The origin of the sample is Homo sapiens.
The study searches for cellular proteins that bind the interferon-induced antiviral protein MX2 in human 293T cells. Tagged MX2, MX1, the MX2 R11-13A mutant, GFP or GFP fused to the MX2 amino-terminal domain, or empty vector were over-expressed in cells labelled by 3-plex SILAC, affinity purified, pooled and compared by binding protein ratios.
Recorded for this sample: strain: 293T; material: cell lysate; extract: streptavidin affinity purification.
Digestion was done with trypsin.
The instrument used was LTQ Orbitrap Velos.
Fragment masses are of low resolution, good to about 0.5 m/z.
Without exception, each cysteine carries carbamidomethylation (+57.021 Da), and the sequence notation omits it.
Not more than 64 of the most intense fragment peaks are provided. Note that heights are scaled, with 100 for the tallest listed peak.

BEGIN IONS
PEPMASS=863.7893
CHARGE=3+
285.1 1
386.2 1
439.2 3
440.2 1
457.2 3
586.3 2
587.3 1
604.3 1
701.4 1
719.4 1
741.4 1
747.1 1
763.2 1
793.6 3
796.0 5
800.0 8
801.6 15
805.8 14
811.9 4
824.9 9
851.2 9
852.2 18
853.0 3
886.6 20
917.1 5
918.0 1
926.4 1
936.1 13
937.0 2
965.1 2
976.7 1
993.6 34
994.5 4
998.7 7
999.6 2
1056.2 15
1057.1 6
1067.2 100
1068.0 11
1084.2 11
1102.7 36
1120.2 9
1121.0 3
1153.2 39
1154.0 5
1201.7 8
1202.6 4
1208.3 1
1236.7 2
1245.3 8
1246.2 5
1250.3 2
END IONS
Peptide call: VGQTAFDVADEDILGYLEELQK(+4.03)K(+4.03) - fairly high
Calculated monoisotopic mass: 2588.3461 Da
Precursor mass error: -0.0 ppm
Matched intensity: 62%
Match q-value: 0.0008
Protein match: Protein phosphatase 1 regulatory subunit 12A (PPP1R12A, O14974)
Protein positions: 264-286
Protein's organism: Homo sapiens
Observed mass: 2588.346 Da
Residues the ladder does not order: V1-G2, E11-K23
Ion assignments:
b5-H2O+	439.2
b5-H2O+ 13C	440.2
b5+	457.2
y13++	793.6
y21-H2O+++	805.8
y21+++	811.9
y22-H2O+++	824.9
y14++	851.2
y15++	886.6
y16++	936.1
y17++	993.6
y18++	1067.2
y19++	1102.7
y20++	1153.2